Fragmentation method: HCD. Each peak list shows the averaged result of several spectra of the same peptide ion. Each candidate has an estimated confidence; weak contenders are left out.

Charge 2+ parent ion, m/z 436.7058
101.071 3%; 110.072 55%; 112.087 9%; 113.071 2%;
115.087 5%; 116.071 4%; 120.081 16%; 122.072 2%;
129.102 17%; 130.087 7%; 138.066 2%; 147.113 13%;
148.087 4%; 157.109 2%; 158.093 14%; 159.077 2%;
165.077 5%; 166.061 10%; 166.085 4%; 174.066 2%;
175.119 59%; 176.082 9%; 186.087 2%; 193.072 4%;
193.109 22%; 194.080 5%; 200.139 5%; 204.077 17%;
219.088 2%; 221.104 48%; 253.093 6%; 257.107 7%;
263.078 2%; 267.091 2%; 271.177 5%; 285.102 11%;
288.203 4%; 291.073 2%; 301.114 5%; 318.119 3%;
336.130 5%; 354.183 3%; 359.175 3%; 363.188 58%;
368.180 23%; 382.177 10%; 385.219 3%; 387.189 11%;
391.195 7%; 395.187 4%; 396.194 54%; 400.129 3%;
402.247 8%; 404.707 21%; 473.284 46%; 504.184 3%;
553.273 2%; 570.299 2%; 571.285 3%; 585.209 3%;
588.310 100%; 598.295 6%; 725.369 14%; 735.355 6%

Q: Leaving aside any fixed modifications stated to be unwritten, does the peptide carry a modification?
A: Yes. Mods: oxidation on M1.

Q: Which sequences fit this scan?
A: {"M[Oxidation]HDANIR": "99%"}

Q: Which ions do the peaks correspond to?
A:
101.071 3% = ?; 110.072 55% = immonium H; 112.087 9% = immonium R-NH3; 113.071 2% = ?;
115.087 5% = ?; 116.071 4% = ?; 120.081 16% = ?; 122.072 2% = ?;
129.102 17% = ?; 130.087 7% = ?; 138.066 2% = ?; 147.113 13% = ?;
148.087 4% = ?; 157.109 2% = y1-H2O; 158.093 14% = y1-NH3; 159.077 2% = ?;
165.077 5% = ?; 166.061 10% = ?; 166.085 4% = ?; 174.066 2% = ?;
175.119 59% = y1; 176.082 9% = ?; 186.087 2% = internal-AN; 193.072 4% = ?;
193.109 22% = ?; 194.080 5% = ?; 200.139 5% = ?; 204.077 17% = ?;
219.088 2% = ?; 221.104 48% = b2-CH4SO; 253.093 6% = internal-HD; 257.107 7% = a2;
263.078 2% = ?; 267.091 2% = b2-H2O; 271.177 5% = y2-NH3; 285.102 11% = b2;
288.203 4% = y2; 291.073 2% = ?; 301.114 5% = internal-DAN; 318.119 3% = ?;
336.130 5% = b3-CH4SO; 354.183 3% = y6-H2O++; 359.175 3% = ?; 363.188 58% = y6++;
368.180 23% = ?; 382.177 10% = ?; 385.219 3% = y3-NH3; 387.189 11% = ?;
391.195 7% = ?; 395.187 4% = ?; 396.194 54% = ?; 400.129 3% = b3;
402.247 8% = y3; 404.707 21% = prec-CH4SO++; 473.284 46% = y4; 504.184 3% = ?;
553.273 2% = ?; 570.299 2% = y5-H2O; 571.285 3% = y5-NH3; 585.209 3% = b5;
588.310 100% = y5; 598.295 6% = ?; 725.369 14% = y6; 735.355 6% = ?

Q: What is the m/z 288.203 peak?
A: The ion observed at m/z 288.203 is y2. It represents the last 2 residues (IR), charge 1+.

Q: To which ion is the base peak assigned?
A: At m/z 588.310: y5, corresponding to the last 5 residues (DANIR), charge 1+.

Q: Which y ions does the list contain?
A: y1, y2, y3, y4, y5 and y6.